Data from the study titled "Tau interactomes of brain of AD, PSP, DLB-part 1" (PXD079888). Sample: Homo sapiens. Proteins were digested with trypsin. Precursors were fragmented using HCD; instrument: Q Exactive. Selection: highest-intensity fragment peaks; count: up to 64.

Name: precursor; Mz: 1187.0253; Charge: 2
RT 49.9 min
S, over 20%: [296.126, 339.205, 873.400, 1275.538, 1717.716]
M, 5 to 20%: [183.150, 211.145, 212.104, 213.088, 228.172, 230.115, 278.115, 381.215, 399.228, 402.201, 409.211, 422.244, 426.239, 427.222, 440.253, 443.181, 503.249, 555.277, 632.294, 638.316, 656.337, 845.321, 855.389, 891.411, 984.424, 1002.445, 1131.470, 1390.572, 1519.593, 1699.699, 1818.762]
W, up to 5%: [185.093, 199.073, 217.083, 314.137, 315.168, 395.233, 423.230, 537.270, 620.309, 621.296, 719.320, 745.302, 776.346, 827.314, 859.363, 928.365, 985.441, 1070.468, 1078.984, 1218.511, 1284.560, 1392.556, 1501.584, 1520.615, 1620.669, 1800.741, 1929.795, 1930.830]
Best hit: ESPLQTPTEDGSEEPGSETSD[-18.0106]AK (highly likely)
Elemental formula: C96H149N25O45 | Monoisotopic mass: 2372.0139 Da | Precursor mass error: +9.3 ppm | Intensity explained: 83% | Bond coverage: 17 of 22 | Taxon: Homo sapiens | Measured neutral mass: 2372.036 Da | Order not fixed by the main ion series: E1-S2, T8-E9, S12-E13, D21-K23
Peak annotations: 315.168 [y3], 402.201 [y4], 503.249 [y5], 632.294 [y6], 719.320 [y7], 776.346 [y8], 873.400 [y9], 1002.445 [y10], 1218.511 [y12], 1275.538 [y13], 1390.572 [y14], 1620.669 [y16], 1717.716 [y17], 859.363 [y17(2+)], 1818.762 [y18], 1078.984 [y21(2+)], 217.083 [b2], 314.137 [b3], 427.222 [b4], 555.277 [b5], 656.337 [b6], 855.389 [y9-18], 984.424 [y10-18], 1501.584 [y15-18], 1699.699 [y17-18], 1800.741 [y18-18], 1929.795 [y19-17], 1070.468 [y21-17(2+)], 199.073 [b2-18], 296.126 [b3-18], 409.211 [b4-18], 537.270 [b5-18], 638.316 [b6-18], 399.228 [a4], 183.150 [int PL-28], 185.093 [int SP], 211.145 [int PL], 212.104 [int QT-18], 230.115 [int QT], 339.205 [int PLQ], 426.239 [int SPLQ], 440.253 [int PLQT], 443.181 [int PTED]